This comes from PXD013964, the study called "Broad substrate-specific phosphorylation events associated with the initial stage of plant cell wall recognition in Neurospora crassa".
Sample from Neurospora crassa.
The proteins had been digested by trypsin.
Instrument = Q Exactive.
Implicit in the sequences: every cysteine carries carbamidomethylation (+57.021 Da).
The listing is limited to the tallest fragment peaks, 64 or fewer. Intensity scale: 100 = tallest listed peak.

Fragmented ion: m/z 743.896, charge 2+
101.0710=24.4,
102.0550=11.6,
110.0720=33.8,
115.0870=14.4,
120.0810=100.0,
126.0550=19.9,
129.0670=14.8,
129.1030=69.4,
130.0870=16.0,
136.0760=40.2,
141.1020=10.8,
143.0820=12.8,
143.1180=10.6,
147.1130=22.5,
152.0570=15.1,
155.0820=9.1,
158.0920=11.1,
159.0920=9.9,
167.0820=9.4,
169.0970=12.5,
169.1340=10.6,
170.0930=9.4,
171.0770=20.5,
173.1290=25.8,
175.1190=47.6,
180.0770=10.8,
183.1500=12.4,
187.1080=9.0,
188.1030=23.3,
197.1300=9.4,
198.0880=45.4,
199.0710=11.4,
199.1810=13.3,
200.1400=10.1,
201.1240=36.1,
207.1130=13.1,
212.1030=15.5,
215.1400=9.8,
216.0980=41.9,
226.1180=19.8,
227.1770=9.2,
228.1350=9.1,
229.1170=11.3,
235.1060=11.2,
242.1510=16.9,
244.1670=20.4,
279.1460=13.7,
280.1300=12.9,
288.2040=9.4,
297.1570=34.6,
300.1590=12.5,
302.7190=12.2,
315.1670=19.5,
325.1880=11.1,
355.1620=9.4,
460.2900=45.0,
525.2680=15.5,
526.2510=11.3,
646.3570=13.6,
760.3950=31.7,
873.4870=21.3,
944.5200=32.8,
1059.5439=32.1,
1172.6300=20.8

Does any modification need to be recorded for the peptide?
Nope.

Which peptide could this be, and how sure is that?
1) QSVLDALNADLATR, probability 0.99

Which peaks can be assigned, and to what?
y1 at 175.12 | y4 at 460.29 | y6 at 646.36 | y7 at 760.40 | y8 at 873.49 | y9 at 944.52 | y10 at 1059.54 | y11 at 1172.63 | b2 at 216.10 | b3 at 315.17 | y1-NH3 at 158.09 | b2-H2O at 198.09 | b2-NH3 at 199.07 | b3-H2O at 297.16 | b5-H2O at 525.27 | b5-NH3 at 526.25 | a1 at 101.07 | a2 at 188.10

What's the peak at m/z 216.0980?
The annotation at m/z 216.0980 is b2, which stands for the first 2 residues (QS), charge 1+.